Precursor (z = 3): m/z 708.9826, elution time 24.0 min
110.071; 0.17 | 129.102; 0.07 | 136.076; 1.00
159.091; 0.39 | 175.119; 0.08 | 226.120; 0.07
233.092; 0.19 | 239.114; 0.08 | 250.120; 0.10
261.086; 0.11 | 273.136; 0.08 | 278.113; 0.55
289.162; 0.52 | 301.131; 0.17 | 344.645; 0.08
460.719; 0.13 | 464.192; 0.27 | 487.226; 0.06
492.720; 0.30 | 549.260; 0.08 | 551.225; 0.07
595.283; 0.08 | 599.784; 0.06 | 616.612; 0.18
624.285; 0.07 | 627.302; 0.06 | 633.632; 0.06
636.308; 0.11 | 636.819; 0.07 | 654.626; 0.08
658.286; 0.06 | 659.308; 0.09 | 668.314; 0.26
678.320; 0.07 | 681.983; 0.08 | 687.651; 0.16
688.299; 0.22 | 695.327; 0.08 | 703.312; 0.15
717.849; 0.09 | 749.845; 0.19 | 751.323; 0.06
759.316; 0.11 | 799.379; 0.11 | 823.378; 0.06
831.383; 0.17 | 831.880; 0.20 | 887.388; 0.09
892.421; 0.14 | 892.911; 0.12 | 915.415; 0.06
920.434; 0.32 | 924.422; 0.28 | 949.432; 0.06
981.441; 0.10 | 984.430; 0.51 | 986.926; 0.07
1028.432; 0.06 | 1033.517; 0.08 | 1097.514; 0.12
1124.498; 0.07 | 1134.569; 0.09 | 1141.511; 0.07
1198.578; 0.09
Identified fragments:
imm H	110.071
imm Y	136.076
imm W	159.091
y1	175.119
internal PQ	226.120
internal HT	239.114
a2	250.120
b2-NH3	261.086
internal NW-CO	273.136
b2	278.113
y2	289.162
internal NW	301.131
y5^2	344.645
y8-CH4SO^2	460.719
b3	464.192
y4-CH4SO	487.226
y8^2	492.720
y9^2	549.260
y4	551.225
y10^2	599.784
y14^3	616.612
y5-CH4SO	624.285
y15^3	654.626
y11-H2O^2	659.308
y11^2	668.314
precursor-CH4SO^3	687.651
y6-CH4SO	695.327
precursor-NH3^3	703.312
y12-CH4SO^2	717.849
y12^2	749.845
y6	759.316
y13-CH4SO^2	799.379
y7-CH4SO	823.378
y13^2	831.383
y13^2 13C	831.880
y7	887.388
y14-CH4SO^2	892.421
y14-H2O^2	915.415
y8-CH4SO	920.434
y14^2	924.422
y15^2	981.441
y8	984.430
b7	1028.432
y9-CH4SO	1033.517
y9	1097.514
b8-NH3	1124.498
y10-CH4SO	1134.569
b8	1141.511
y10	1198.578
Suggested sequence: YNWYYHTLPQAHM[Oxidation]DNR - 99%
PTMs: oxidation on M13
Precursor error: -0.6 ppm
Explained intensity: 86%
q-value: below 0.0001
Order taken from the database: M13-D14

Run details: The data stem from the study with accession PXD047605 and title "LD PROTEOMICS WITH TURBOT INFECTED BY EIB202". Biological source: Scophthalmus maximus. Sample conditions: material: liver lipid droplets; time: 48 hours post-injection; treatment: PBS injection (control). Protein digestion was performed with trypsin. Acquisition: HCD on Q Exactive HF.